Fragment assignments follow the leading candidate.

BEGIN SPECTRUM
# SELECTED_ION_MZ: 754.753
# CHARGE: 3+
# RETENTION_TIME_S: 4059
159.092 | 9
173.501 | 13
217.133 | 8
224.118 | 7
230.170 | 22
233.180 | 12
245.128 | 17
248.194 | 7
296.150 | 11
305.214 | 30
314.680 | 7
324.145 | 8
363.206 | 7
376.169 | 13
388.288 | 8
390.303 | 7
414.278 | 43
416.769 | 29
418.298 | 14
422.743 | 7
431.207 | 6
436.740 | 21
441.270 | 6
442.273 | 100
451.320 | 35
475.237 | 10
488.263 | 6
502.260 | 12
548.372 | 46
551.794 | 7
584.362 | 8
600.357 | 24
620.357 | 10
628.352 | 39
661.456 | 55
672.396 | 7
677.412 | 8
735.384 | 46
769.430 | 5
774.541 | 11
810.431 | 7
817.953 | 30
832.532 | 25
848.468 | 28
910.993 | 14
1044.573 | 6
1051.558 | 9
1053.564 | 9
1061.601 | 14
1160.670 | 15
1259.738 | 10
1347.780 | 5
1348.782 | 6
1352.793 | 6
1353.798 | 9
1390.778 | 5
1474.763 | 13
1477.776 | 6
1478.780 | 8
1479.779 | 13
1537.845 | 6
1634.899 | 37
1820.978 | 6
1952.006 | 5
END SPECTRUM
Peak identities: [(159.092, "immonium W"), (217.133, "int(PF-CO)"), (245.128, "int(PF)"), (305.214, "intact tag"), (314.680, "b2++"), (363.206, "b3++"), (376.169, "int(PFM)"), (414.278, "a1"), (416.769, "y5++"), (431.207, "int(WPF)"), (436.740, "b4++"), (442.273, "b1"), (451.320, "y1"), (475.237, "int(PFMV)"), (502.260, "b5++"), (548.372, "y2"), (551.794, "b6++"), (600.357, "a2"), (628.352, "b2"), (769.430, "y11++"), (817.953, "y12++"), (832.532, "y5"), (910.993, "y13++"), (1044.573, "y7-NH3"), (1061.601, "y7"), (1160.670, "y8"), (1259.738, "y9"), (1390.778, "y10"), (1537.845, "y11"), (1634.899, "y12"), (1820.978, "y13")]
Interpretation: (tmtpro)-HWPFMVVNDAGRPK(tmtpro) (confidence 99%)
Modifications: a TMTpro tag on the N-terminus and a TMTpro tag on K14; Backbone bonds with an ion: 10 of 13; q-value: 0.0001; Neutral mass: 2261.237 Da; Order not shown by the fragments: N8-D9, A10-R12

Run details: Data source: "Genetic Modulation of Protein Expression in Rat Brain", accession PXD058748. Species of origin: Rattus norvegicus. The sample: material: whole brain. Enzymatic digestion was performed using trypsin. Run on Orbitrap Fusion, fragmented with HCD.